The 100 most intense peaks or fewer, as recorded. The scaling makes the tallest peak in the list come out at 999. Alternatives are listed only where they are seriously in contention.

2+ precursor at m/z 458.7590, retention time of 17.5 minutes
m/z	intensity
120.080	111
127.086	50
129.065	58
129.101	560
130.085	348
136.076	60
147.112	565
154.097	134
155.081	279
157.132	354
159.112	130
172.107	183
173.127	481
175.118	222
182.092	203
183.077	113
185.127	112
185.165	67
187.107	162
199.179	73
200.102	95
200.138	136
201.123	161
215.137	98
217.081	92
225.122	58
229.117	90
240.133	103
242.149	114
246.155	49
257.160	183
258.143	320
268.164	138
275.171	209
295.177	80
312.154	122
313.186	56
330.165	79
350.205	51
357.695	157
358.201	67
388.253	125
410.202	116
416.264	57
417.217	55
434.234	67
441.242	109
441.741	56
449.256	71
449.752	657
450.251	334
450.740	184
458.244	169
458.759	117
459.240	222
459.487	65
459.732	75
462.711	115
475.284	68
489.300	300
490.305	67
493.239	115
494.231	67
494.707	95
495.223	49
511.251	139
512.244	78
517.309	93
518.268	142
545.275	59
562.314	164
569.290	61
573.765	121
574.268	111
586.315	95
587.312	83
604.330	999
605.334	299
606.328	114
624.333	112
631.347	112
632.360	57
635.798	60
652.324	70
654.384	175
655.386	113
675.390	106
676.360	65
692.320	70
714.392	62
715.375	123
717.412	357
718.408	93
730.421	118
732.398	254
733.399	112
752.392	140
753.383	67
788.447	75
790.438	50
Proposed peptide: QAIDTLQK, 0.99
Elemental formula: C39H69N11O14
Mass error: +1.0 ppm
Matched intensity: 54%
Protein match: Exportin-T (CELE_T16G12.6, Q22529)
Measured neutral mass: 915.503 Da
Ions assigned: 129.101 [y1-H2O+] | 130.085 [y1-NH3+] | 147.112 [y1+] | 157.132 [int AI-CO] | 172.107 [a2+] | 182.092 [b2-H2O+] | 183.077 [b2-NH3+] | 185.127 [int AI] | 200.102 [b2+] | 201.123 [int ID-CO] | 215.137 [int TL] | 217.081 [int DT] | 229.117 [int ID] | 242.149 [int LQ] | 257.160 [y2-H2O+] | 258.143 [y2-NH3+] | 275.171 [y2+] | 295.177 [b3-H2O+] | 312.154 [int IDT-H2O] | 313.186 [b3+] | 330.165 [int IDT] | 350.205 [y6-H2O++] | 388.253 [y3+] | 410.202 [b4-H2O+] | 449.752 [parent-H2O++] | 450.251 [parent-H2O++ 13C] | 458.759 [parent++] | 489.300 [y4+] | 490.305 [y4+ 13C] | 511.251 [b5-H2O+] | 586.315 [y5-H2O+] | 604.330 [y5+] | 605.334 [y5+ 13C] | 624.333 [b6-H2O+] | 717.412 [y6+] | 752.392 [b7-H2O+] | 753.383 [b7-NH3+] | 788.447 [y7+]

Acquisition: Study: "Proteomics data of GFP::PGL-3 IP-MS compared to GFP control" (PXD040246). The sample analysed here came from Caenorhabditis elegans. Sample conditions: material: embryos; treatment: heat stress (26 °C); extract: GFP-Trap immunoprecipitation. Enzyme used for proteolysis: trypsin. Fragmentation by HCD; spectra measured on Orbitrap Exploris 480.